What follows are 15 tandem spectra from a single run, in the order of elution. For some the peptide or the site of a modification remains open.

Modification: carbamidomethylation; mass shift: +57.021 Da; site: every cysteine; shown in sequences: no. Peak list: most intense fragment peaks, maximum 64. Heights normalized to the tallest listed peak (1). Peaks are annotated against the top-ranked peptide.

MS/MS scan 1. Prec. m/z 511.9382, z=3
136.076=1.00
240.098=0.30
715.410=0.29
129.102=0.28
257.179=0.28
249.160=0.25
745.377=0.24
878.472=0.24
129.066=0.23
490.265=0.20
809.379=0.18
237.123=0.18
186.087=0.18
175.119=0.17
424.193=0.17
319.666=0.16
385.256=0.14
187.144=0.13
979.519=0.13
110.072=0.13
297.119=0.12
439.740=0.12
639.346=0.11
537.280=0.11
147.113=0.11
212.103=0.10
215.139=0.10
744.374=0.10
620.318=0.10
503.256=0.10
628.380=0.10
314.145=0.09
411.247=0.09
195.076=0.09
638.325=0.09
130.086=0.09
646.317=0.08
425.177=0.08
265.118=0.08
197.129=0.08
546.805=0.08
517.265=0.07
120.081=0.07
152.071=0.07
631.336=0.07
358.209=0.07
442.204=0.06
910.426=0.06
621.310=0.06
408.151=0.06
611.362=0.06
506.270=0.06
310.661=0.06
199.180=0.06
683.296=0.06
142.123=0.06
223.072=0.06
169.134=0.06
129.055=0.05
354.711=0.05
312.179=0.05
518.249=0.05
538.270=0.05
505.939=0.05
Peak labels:
y1+: 147.113
y4++: 257.179
y5+: 628.380
y6+: 715.410
y6++: 358.209
y7+: 878.472
y7++: 439.740
y8+: 979.519
y8++: 490.265
y9++: 546.805
y11++: 639.346
b3+: 314.145
b4+: 442.204
y1-H2O+: 129.102
y1-NH3+: 130.086
b2-NH3+: 240.098
b3-NH3+: 297.119
b4-H2O+: 424.193
b4-NH3+: 425.177
b5-H2O+: 537.280
b6-H2O+: 638.325
parent-H2O+++: 505.939
int. QG: 186.087
int. IT-CO: 187.144
int. IT-H2O: 197.129
int. IT: 215.139
int. TY-CO: 237.123
int. TY: 265.118
Imm-Y: 136.076
parent-H2O+++ M+1: 506.270
Candidate peptides: {"QQGQITYSDPIRK": 0.99}
Bond coverage: 9 of 12; Taxon: Nematostella vectensis

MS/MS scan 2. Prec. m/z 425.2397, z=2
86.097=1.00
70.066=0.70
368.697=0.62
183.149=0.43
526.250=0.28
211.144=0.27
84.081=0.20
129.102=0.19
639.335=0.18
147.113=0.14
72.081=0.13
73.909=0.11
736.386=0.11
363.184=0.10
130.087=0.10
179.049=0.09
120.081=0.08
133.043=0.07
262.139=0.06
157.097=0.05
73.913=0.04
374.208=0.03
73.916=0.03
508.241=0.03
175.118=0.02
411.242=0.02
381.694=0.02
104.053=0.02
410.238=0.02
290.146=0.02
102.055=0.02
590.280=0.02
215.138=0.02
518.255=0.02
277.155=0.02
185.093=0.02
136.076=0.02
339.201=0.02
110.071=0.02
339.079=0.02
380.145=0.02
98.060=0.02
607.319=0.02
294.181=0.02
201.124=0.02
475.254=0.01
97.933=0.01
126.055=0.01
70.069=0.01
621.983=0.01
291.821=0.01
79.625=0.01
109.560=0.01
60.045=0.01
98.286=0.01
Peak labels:
y1+: 147.113
y2+: 262.139
y3+: 363.184
y4+: 526.250
y5+: 639.335
y6+: 736.386
y6++: 368.697
b2+: 211.144
y1-H2O+: 129.102
y1-NH3+: 130.087
y4-H2O+: 508.241
a2+: 183.149
int. IY: 277.155
int. PIY: 374.208
int. YTD: 380.145
int. PIYT: 475.254
int. PIYTD: 590.280
Imm-P: 70.066
Imm-K-NH3: 84.081
Imm-L/I: 86.097
Imm-Y: 136.076
Candidate peptides: {"LPIYTDK": 0.99}
Bond coverage: 6 of 6

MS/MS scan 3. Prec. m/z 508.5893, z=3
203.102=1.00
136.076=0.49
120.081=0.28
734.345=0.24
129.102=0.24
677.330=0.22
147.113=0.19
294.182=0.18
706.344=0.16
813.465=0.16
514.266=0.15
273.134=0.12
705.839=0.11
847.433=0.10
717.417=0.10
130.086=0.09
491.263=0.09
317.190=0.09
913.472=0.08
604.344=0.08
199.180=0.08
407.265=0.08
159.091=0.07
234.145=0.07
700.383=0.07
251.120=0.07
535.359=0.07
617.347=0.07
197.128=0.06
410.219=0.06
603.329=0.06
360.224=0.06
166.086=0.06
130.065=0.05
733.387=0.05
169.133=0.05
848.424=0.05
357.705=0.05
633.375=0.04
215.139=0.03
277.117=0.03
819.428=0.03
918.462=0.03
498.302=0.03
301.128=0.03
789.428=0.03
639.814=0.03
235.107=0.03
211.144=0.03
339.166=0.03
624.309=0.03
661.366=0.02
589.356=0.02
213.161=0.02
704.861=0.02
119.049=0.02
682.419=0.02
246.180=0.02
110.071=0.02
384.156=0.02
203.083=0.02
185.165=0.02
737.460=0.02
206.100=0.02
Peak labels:
y1+: 147.113
y2+: 294.182
y4+: 514.266
y10++: 624.309
y11++: 705.839
b5+: 677.330
b5++: 339.166
b6+: 734.345
b7+: 847.433
y1-H2O+: 129.102
y1-NH3+: 130.086
int. YGY: 384.156
Imm-F: 120.081
Imm-Y: 136.076
y11++ M+1: 706.344
Candidate peptides: {"IYRDEGLYGYFK": 0.99}
Bond coverage: 8 of 11; Taxon: Nematostella vectensis

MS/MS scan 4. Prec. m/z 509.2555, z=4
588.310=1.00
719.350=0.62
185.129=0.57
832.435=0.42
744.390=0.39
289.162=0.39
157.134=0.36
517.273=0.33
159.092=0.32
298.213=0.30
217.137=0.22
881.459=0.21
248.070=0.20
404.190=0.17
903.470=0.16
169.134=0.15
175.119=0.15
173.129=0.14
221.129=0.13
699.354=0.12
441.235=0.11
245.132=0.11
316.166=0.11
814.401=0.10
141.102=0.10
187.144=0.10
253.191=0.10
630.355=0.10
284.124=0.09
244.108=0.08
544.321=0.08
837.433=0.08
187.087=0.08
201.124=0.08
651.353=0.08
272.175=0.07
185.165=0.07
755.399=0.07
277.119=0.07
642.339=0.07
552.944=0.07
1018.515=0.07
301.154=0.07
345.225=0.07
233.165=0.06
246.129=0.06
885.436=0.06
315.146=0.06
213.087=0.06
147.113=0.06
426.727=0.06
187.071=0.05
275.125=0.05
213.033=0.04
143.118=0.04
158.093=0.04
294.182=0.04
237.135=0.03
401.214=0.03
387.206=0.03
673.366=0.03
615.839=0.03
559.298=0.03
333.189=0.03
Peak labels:
y1+: 175.119
y3+: 345.225
y5+: 544.321
y6+: 673.366
y7+: 744.390
y8+: 881.459
y8++: 441.235
y9+: 1018.515
y10++: 559.298
y11++: 615.839
y12++: 651.353
y15++: 837.433
b2+: 248.070
y1-NH3+: 158.093
Imm-W: 159.092
Candidate peptides: {"SCLWGEALVHHAEAQVAR": 0.99}
Bond coverage: 12 of 17; Taxon: Nematostella vectensis

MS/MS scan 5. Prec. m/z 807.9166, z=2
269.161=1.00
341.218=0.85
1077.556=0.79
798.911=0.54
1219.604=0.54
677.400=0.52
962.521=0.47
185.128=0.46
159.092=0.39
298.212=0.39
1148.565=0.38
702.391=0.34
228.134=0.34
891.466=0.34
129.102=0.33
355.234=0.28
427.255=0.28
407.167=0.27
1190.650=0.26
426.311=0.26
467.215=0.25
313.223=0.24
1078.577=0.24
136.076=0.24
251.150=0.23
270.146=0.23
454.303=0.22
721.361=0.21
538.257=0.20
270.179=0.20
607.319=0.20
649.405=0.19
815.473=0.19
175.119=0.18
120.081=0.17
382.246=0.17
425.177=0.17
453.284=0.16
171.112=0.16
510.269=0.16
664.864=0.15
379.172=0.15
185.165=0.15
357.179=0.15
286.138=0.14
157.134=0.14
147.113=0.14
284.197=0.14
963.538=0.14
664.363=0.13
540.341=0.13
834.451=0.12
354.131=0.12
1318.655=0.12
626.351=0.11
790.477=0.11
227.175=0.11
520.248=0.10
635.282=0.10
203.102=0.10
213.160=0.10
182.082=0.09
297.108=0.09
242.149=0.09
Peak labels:
y1+: 175.119
y7+: 702.391
y8+: 815.473
y10+: 1077.556
y11+: 1190.650
y12++: 664.363
b4+: 425.177
b5+: 538.257
b4-H2O+: 407.167
b5-H2O+: 520.248
b6-H2O+: 635.282
a5+: 510.269
parent-H2O++: 798.911
Imm-F: 120.081
y12++ M+1: 664.864
Candidate peptides: {"EGTHLDFISAAANLR": 0.90}
Bond coverage: 6 of 14; Taxon: Nematostella vectensis

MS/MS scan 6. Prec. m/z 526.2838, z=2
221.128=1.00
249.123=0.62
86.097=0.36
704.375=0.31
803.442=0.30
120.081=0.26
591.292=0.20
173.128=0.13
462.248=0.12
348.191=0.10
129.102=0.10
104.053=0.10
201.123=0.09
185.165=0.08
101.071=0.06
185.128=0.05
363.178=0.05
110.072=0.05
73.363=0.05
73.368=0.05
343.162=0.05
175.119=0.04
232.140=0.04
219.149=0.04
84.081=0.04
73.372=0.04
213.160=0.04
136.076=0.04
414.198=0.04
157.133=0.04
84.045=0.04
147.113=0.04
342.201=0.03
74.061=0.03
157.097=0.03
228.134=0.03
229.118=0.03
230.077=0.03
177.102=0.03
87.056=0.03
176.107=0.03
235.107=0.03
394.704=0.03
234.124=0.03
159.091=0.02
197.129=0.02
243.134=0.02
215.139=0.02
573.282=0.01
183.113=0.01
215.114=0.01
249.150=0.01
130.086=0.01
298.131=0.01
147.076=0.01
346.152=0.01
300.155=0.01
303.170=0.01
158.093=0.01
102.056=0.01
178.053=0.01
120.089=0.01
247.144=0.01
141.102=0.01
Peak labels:
y1+: 175.119
y2+: 232.140
y6+: 704.375
y7+: 803.442
b2+: 249.123
b3+: 348.191
y1-NH3+: 158.093
y2-NH3+: 215.114
a1+: 74.061
a2+: 221.128
int. FV-CO: 219.149
int. FV: 247.144
Imm-L/I: 86.097
Imm-M: 104.053
Imm-F: 120.081
Candidate peptides: {"TFVDMLIGR": 0.80}

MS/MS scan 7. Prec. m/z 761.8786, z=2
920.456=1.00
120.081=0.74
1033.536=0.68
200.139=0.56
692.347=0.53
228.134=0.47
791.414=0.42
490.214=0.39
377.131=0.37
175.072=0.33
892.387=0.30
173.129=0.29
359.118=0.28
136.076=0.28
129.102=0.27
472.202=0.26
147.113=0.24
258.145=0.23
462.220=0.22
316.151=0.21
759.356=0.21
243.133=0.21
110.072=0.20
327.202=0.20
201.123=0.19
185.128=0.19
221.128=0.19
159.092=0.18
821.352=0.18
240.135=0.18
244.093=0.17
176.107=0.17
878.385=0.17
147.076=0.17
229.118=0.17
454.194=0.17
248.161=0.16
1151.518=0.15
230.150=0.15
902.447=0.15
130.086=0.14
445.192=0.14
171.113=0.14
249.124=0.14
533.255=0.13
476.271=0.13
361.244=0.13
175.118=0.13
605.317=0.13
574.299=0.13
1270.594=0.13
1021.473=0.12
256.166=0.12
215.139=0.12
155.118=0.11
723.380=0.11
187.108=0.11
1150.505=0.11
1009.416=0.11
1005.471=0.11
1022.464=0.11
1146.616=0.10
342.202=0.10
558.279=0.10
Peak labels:
y1+: 147.113
y2+: 248.161
y3+: 361.244
y4+: 476.271
y5+: 605.317
y6+: 692.347
y7+: 791.414
y8+: 920.456
y9+: 1033.536
y10+: 1146.616
b2+: 175.072
b4+: 377.131
b5+: 490.214
y1-H2O+: 129.102
y1-NH3+: 130.086
y2-H2O+: 230.150
y8-H2O+: 902.447
b3-H2O+: 244.093
b4-H2O+: 359.118
b5-H2O+: 472.202
a2+: 147.076
a5+: 462.220
int. VS: 187.108
int. DL-CO: 201.123
int. LT: 215.139
int. DL: 229.118
int. IE: 243.133
int. SDL: 316.151
int. DLI: 342.202
int. EVSE: 445.192
Candidate peptides: {"SSSDLIEVSEDLTK": 0.99}
Bond coverage: 11 of 13; Taxon: Nematostella vectensis

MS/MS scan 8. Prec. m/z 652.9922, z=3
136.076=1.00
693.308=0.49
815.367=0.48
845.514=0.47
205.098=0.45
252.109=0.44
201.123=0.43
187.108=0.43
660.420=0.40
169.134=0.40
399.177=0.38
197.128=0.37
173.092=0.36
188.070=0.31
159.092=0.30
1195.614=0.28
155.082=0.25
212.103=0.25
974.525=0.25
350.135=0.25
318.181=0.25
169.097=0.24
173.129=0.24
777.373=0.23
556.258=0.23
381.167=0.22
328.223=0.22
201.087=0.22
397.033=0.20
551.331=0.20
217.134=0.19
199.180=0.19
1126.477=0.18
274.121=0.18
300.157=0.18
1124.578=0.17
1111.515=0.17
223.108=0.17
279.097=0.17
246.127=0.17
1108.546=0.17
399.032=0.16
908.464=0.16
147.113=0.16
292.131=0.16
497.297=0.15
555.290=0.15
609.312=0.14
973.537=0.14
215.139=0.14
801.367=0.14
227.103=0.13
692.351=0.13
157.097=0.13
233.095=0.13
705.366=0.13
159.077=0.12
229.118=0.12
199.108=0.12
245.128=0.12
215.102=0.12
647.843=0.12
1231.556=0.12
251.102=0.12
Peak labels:
y1+: 147.113
y5+: 660.420
y9+: 1124.578
y10+: 1195.614
y11++: 647.843
b2+: 201.087
a2+: 173.092
Imm-Y: 136.076
Candidate peptides: {"AEYDALVAGYEDPFRLK": 0.90}
Bond coverage: 6 of 16; Taxon: Nematostella vectensis

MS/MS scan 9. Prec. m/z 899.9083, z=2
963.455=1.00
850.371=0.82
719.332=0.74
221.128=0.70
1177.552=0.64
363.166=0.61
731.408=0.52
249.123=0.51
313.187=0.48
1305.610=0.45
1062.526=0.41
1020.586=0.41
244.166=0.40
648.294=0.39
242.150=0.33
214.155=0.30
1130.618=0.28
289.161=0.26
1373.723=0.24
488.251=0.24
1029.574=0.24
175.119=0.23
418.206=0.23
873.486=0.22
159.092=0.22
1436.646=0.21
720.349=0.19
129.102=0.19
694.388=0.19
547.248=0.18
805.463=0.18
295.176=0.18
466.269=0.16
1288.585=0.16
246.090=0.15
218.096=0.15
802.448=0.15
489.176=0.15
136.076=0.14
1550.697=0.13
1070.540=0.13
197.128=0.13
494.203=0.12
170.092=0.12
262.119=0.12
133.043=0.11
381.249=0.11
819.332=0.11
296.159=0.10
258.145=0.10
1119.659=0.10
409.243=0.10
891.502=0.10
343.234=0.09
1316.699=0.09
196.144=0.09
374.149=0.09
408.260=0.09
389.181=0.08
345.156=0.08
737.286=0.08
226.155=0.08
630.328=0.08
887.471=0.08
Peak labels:
y1+: 175.119
y2+: 289.161
y3+: 418.206
y4+: 547.248
y5+: 648.294
y6+: 719.332
y7+: 850.371
y8+: 963.455
y9+: 1062.526
y10+: 1177.552
y11+: 1305.610
y12+: 1436.646
y13+: 1550.697
b2+: 249.123
b3+: 363.166
b4+: 494.203
b6+: 737.286
y11-NH3+: 1288.585
b3-H2O+: 345.156
b7-NH3+: 819.332
a2+: 221.128
int. NM-CO: 218.096
int. NM: 246.090
int. FN: 262.119
int. NMQ: 374.149
int. NMQD: 489.176
Candidate peptides: {"TFNMQDVLMATEENR": 0.99}
Bond coverage: 13 of 14; Taxon: Nematostella vectensis

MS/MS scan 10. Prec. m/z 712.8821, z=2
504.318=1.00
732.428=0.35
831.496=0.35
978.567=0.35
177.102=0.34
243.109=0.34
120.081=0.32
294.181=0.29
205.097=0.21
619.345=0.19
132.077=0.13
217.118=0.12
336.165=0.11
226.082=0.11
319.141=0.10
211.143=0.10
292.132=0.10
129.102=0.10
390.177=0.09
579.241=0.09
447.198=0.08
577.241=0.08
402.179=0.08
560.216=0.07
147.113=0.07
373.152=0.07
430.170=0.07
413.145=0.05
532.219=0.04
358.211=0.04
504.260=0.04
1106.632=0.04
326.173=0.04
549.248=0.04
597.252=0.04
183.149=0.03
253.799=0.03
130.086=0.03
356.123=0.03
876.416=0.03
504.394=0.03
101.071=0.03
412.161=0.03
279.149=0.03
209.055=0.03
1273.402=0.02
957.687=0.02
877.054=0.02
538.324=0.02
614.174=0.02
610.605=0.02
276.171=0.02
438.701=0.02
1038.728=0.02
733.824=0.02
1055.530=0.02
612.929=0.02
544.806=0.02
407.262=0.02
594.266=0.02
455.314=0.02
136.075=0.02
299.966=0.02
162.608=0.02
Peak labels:
y1+: 147.113
y2+: 294.181
y3+: 407.262
y4+: 504.318
y5+: 619.345
y6+: 732.428
y7+: 831.496
y8+: 978.567
y9+: 1106.632
b2+: 205.097
b3+: 319.141
b4+: 447.198
b5+: 594.266
y1-H2O+: 129.102
y1-NH3+: 130.086
y2-H2O+: 276.171
y9-H2O++: 544.806
b4-NH3+: 430.170
b5-NH3+: 577.241
a2+: 177.102
int. PI-CO: 183.149
int. PI: 211.143
int. NQ: 243.109
int. LDP: 326.173
int. PIF: 358.211
int. FNQ: 390.177
Imm-Q: 101.071
Imm-F: 120.081
Candidate peptides: {"GFNQFVLDPIFK": 0.99}
Bond coverage: 10 of 11; Taxon: Nematostella vectensis

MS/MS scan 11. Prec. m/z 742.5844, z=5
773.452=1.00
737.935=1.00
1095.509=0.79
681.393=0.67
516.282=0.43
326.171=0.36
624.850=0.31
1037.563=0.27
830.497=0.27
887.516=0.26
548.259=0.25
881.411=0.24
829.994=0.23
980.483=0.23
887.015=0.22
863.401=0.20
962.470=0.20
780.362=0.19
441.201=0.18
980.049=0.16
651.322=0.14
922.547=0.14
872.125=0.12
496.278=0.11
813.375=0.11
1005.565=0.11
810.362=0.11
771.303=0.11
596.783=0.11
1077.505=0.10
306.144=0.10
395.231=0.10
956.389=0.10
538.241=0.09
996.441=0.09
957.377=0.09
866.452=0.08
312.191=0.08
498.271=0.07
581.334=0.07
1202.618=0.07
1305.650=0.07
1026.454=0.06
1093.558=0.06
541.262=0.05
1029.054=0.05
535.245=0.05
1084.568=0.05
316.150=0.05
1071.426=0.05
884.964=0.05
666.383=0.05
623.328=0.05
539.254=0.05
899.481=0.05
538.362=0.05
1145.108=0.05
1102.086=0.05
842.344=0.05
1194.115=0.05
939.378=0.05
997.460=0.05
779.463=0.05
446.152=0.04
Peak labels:
y3+: 395.231
y4+: 496.278
y6+: 666.383
y7+: 779.463
y9+: 1005.565
y10++: 581.334
y11++: 624.850
y12++: 681.393
y13++: 737.935
y14++: 773.452
y15++: 829.994
y16++: 887.015
y18++: 980.049
y19++: 1037.563
y21++: 1145.108
y22++: 1202.618
y24+++: 872.125
b4+: 538.241
b5+: 651.322
b6+: 780.362
b7+: 881.411
b8+: 980.483
b9+: 1095.509
b9++: 548.259
b10++: 596.783
b11+: 1305.650
y19-NH3++: 1029.054
y22-NH3++: 1194.115
b7-H2O+: 863.401
b8-H2O+: 962.470
b9-H2O+: 1077.505
b9-H2O++: 539.254
a5+: 623.328
int. TVD: 316.150
int. DPL: 326.171
int. DPLD: 441.201
int. DSQD: 446.152
int. PLDSQ: 541.262
y15++ M+1: 830.497
y16++ M+1: 887.516
Candidate peptides: {"VWDHLETVDPLDSQDDANLALLSRPELGITFTK": 0.99}
Bond coverage: 23 of 32; Taxon: Nematostella vectensis

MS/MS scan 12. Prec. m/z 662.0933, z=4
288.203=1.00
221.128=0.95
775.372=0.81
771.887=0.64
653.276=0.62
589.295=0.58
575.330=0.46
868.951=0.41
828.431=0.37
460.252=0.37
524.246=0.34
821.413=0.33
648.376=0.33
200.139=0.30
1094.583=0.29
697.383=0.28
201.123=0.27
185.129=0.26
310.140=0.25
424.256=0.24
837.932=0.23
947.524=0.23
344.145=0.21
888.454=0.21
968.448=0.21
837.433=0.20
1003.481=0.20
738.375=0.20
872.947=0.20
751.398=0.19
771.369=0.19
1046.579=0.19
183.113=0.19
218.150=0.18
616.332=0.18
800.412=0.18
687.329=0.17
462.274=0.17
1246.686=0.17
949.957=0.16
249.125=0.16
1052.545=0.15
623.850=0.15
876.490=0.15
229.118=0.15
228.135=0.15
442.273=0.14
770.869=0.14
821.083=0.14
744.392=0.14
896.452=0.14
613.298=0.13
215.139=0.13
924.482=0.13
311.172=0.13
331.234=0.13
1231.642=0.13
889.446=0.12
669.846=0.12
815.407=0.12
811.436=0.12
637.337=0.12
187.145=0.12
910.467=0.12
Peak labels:
y2+: 218.150
y3+: 331.234
y4+: 462.274
y6+: 648.376
y8+: 876.490
y9+: 947.524
y10+: 1094.583
y11+: 1231.642
y11++: 616.332
y15++: 837.433
y16++: 872.947
y21+++: 744.392
y23+++: 821.083
b2+: 185.129
b7+: 687.329
b8+: 800.412
b18++: 949.957
y2-H2O+: 200.139
y2-NH3+: 201.123
y15-H2O++: 828.431
int. LDD: 344.145
y23+++ M+1: 821.413
y15++ M+1: 837.932
Candidate peptides: {"ALDDKGSLTAEELAHFAEVSVMLAK": 0.99}
Bond coverage: 15 of 24; Taxon: Nematostella vectensis

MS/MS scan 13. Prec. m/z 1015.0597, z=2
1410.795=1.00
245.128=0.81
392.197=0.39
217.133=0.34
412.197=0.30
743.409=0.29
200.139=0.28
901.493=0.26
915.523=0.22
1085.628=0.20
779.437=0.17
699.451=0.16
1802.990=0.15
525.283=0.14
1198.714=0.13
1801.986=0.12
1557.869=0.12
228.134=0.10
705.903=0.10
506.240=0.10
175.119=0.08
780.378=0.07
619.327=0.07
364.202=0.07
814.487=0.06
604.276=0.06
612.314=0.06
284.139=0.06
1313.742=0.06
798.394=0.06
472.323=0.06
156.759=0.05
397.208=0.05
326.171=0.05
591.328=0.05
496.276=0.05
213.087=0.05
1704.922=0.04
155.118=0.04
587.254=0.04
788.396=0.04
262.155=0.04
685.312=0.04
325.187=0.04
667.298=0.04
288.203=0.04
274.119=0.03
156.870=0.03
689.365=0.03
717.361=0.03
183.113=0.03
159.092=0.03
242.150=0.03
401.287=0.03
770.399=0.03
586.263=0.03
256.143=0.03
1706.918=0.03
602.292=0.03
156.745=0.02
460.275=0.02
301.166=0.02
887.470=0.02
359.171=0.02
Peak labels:
y1+: 175.119
y2+: 288.203
y3+: 401.287
y4+: 472.323
y6+: 699.451
y7+: 814.487
y8+: 915.523
y10+: 1085.628
y11+: 1198.714
y12+: 1313.742
y13+: 1410.795
y13++: 705.903
y14+: 1557.869
y14++: 779.437
y15+: 1704.922
y16+: 1801.986
y16++: 901.493
b2+: 228.134
b3+: 325.187
b5+: 619.327
b5-NH3+: 602.292
a2+: 200.139
a5+: 591.328
int. PD: 213.087
int. PF-CO: 217.133
int. PF: 245.128
int. PDL: 326.171
int. PFF: 392.197
int. PDLA: 397.208
int. PDLAV: 496.276
int. PFFPD: 604.276
int. PFFPDL: 717.361
y16+ M+1: 1802.990
Candidate peptides: {"NIPFFPDLAVTDQVALLR": 0.99}
Bond coverage: 14 of 17; Taxon: Nematostella vectensis

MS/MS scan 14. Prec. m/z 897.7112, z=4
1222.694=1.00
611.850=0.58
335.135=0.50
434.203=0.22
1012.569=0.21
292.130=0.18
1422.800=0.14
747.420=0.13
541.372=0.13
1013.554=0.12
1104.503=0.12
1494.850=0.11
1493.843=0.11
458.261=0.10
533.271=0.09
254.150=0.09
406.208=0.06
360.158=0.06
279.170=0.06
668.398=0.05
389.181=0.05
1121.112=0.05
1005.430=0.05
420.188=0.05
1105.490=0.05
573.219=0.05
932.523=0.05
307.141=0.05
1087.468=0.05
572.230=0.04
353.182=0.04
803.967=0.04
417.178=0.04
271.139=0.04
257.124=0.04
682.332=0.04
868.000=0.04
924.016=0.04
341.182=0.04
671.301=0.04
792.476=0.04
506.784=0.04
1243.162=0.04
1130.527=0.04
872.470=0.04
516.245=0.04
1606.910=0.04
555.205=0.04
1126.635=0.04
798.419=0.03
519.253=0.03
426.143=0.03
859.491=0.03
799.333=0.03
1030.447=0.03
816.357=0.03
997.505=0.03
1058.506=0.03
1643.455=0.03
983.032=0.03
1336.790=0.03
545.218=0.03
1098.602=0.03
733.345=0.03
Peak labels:
y5+: 541.372
y7+: 792.476
y9+: 1012.569
y9++: 506.784
y11+: 1222.694
y11++: 611.850
y12++: 668.398
y13+: 1422.800
y14+: 1493.843
y14++: 747.420
y15+: 1606.910
y15++: 803.967
y16++: 868.000
y18++: 1013.554
b3+: 335.135
b4+: 434.203
b5+: 533.271
b10+: 1005.430
b11+: 1104.503
y16-NH3++: 859.491
b4-NH3+: 417.178
b5-NH3+: 516.245
b8-H2O+: 816.357
b11-NH3+: 1087.468
a3+: 307.141
a4+: 406.208
int. QQ: 257.124
int. GNV: 271.139
int. YQ: 292.130
int. MLD: 360.158
int. YQQ: 420.188
int. VYQQ: 519.253
int. PLGYNH: 682.332
y14+ M+1: 1494.850
Candidate peptides: {"GNYVVDADGNVMLDVYQQIASIPLGYNHPALLK": 0.90}
Bond coverage: 15 of 32; Taxon: Nematostella vectensis

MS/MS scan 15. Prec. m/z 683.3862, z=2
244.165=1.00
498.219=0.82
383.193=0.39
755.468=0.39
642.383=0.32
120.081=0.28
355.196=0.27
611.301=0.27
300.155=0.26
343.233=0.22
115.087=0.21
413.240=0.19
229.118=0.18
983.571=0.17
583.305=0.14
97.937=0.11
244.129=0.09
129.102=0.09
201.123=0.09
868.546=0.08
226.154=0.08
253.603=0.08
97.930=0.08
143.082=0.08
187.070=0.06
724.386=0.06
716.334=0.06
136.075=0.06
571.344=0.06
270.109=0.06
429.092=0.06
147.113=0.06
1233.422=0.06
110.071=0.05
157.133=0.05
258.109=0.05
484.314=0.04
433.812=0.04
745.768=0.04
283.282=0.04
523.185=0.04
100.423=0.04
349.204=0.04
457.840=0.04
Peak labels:
y1+: 147.113
y2+: 244.165
y3+: 343.233
y5+: 571.344
y6+: 642.383
y7+: 755.468
y8+: 868.546
y9+: 983.571
b3+: 270.109
b4+: 383.193
b5+: 498.219
b6+: 611.301
b7+: 724.386
y1-H2O+: 129.102
y2-H2O+: 226.154
a4+: 355.196
a6+: 583.305
int. LD-CO: 201.123
int. LD: 229.118
int. ALD: 300.155
int. ALDI: 413.240
Candidate peptides: {"(-17.03)-QSALDILAEVVPK": 0.99}
Bond coverage: 9 of 12; Taxon: Nematostella vectensis

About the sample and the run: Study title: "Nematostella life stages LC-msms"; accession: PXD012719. The sample originates from Nematostella vectensis. Protein cleavage by trypsin. Instrument: Q Exactive; fragmentation: HCD.